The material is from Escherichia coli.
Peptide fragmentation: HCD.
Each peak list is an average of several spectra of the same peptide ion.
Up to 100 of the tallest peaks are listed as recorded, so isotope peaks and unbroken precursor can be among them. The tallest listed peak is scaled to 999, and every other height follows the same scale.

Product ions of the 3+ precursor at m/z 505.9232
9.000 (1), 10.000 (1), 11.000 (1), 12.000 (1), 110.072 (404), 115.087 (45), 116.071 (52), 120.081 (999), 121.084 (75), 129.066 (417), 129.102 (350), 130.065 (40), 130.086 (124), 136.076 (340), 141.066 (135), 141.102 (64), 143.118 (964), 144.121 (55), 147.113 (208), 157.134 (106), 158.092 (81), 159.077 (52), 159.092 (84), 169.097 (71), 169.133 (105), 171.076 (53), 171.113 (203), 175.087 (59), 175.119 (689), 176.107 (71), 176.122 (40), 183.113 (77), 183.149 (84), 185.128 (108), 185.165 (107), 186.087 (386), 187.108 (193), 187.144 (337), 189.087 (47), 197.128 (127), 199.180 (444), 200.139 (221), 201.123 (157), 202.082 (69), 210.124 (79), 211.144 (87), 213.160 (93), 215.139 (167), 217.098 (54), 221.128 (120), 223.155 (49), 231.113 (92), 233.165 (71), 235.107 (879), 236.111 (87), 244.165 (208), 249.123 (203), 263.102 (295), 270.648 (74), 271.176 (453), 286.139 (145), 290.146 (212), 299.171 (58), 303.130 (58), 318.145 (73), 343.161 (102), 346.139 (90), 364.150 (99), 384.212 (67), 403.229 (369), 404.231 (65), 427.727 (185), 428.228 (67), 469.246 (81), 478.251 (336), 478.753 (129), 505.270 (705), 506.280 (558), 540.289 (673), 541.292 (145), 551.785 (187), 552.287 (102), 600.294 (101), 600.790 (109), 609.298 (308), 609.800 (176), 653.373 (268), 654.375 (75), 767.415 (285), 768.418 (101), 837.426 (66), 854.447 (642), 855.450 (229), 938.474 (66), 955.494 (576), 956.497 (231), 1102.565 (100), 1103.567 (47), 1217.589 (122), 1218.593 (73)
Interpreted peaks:
- immonium F, 120.081
- GI-CO internal, 143.118
- DF-CO internal, 235.107
- y1, 175.119
- y4, 540.289
- y7, 854.447
- y8, 955.494
- a4, 271.176
- b2, 129.066
- immonium H, 110.072
- b3, 186.087
- y3, 403.229
- y8++, 478.251
- y10++, 609.298
- DF internal, 263.102
- y6, 767.415
- y5, 653.373
- y8 isotope, 956.497
- y7 isotope, 855.450
- y2, 290.146
- GI internal, 171.113
- FT internal, 249.123
- y9++, 551.785
- y7++, 427.727
- y10++ isotope, 609.800
- GID internal, 286.139
- y4 isotope, 541.292
- y8++ isotope, 478.753
- y10, 1217.589
- FT-CO internal, 221.128
- y10-NH3++, 600.790
- y9++ isotope, 552.287
- GGID internal, 343.161
- y10-H2O++, 600.294
- y6 isotope, 768.418
- y9, 1102.565
- DFT internal, 364.150
- FT-H2O internal, 231.113
- DFT-H2O internal, 346.139
- DF-CO internal isotope, 236.111
- y8-H2O++, 469.246
- a3, 158.092
- immonium F isotope, 121.084
- y5 isotope, 654.375
- y4++, 270.648
- y10 isotope, 1218.593
- SN internal, 202.082
- y6++, 384.212
- y7++ isotope, 428.228
- y8-NH3, 938.474
- y7-NH3, 837.426
- y3 isotope, 404.231
- TSN internal, 303.130
- b4, 299.171
- GI-CO internal isotope, 144.121
- TS-H2O internal, 171.076
- TS internal, 189.087
- y9 isotope, 1103.567
- y1 isotope, 176.122
Candidates:
#1 AGGIDFTSNLHLDR 99%
Modifications: none | Species: Escherichia coli | Order not shown by the fragments: A1-G2